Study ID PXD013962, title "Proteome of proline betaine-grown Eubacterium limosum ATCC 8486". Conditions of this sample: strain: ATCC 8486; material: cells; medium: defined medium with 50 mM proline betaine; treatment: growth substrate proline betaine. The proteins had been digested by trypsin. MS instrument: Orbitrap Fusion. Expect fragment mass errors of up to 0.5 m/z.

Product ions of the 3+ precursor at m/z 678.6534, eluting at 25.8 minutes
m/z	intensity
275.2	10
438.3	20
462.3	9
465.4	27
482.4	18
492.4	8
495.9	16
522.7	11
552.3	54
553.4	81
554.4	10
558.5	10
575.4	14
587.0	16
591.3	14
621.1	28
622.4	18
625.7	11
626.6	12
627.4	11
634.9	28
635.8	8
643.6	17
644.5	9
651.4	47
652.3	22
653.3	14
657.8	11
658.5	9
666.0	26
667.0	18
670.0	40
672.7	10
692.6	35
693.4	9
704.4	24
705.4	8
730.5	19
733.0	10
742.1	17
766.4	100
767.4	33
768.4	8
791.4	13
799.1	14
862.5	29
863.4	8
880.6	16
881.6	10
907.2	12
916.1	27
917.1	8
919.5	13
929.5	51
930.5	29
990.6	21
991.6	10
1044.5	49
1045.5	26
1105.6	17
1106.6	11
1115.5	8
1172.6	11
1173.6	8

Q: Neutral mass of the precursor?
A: From (m/z − 1.00728) × 3 we get 2032.938 Da.

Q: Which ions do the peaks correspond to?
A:
- y3, 275.2
- y4, 438.3
- y5, 552.3
- y6, 651.4
- y7, 766.4
- y8, 929.5
- y8(2+), 465.4
- y9, 1044.5
- y10, 1115.5
- y10(2+), 558.5
- y11, 1172.6
- y11(2+), 587.0
- y12(2+), 622.4
- y13(2+), 666.0
- y14(2+), 730.5
- b5, 575.4
- b6, 704.4
- b7, 791.4
- b8, 862.5
- b9, 919.5
- b10, 990.6
- b10(2+), 495.9
- b11, 1105.6
- b11(2+), 553.4
- b12(2+), 634.9
- b13(2+), 692.6
- b14(2+), 742.1
- b15(2+), 799.1
- b16(2+), 880.6
- b17(2+), 916.1
- b14-18(2+), 733.0
- precursor-18(3+), 672.7
- y6 iso1, 652.3
- b6 iso1, 705.4
- y7 iso1, 767.4
- b8 iso1, 863.4
- y8 iso1, 930.5
- b10 iso1, 991.6
- y9 iso1, 1045.5
- b11 iso1, 1106.6
- y11 iso1, 1173.6

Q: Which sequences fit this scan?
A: IKDAFESAGADYDVNYAGK
Probability: 99%
Next best: none

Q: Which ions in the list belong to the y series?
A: y3, y4, y5, y6, y7, y8, y9, y10, y11, y12, y13 and y14.

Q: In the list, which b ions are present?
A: b5, b6, b7, b8, b9, b10, b11, b12, b13, b14, b15, b16 and b17.